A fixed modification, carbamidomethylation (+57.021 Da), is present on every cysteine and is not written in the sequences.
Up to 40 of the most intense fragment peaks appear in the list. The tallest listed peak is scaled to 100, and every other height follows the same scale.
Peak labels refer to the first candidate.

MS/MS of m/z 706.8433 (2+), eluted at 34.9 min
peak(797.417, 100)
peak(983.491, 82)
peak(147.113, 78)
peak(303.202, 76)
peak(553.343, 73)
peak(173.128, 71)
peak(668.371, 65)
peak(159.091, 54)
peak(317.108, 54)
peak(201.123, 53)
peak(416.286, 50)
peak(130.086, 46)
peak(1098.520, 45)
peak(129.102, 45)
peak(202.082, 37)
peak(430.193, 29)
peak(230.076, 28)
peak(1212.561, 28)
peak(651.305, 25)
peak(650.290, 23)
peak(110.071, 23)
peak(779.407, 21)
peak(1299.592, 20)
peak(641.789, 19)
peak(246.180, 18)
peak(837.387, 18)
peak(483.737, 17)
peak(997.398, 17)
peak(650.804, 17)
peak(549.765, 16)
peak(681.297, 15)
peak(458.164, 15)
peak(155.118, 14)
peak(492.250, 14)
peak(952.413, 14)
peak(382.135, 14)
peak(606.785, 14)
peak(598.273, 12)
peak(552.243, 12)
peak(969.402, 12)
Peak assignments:
* 147.113 = y1+
* 246.180 = y2+
* 303.202 = y3+
* 416.286 = y4+
* 553.343 = y5+
* 668.371 = y6+
* 797.417 = y7+
* 983.491 = y8+
* 492.250 = y8++
* 1098.520 = y9+
* 549.765 = y9++
* 1212.561 = y10+
* 606.785 = y10++
* 1299.592 = y11+
* 201.123 = b2+
* 430.193 = b4+
* 997.398 = b8+
* 129.102 = y1-H2O+
* 130.086 = y1-NH3+
* 779.407 = y7-H2O+
* 483.737 = y8-NH3++
* 641.789 = y11-NH3++
* 173.128 = a2+
* 969.402 = a8+
* 202.082 = internal SN
* 230.076 = internal ND
* 317.108 = internal SND
* 382.135 = internal EDH
* 110.071 = immonium H
* 159.091 = immonium W
Top hit: LSNDWEDHLGVK
Assignment confidence: very high
Modified residues: none; Intensity explained: 88%; Bonds covered: 11 of 11; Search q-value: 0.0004

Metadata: The proteins were cleaved with trypsin. Tandem mass spectra were obtained on Q Exactive by means of HCD fragmentation.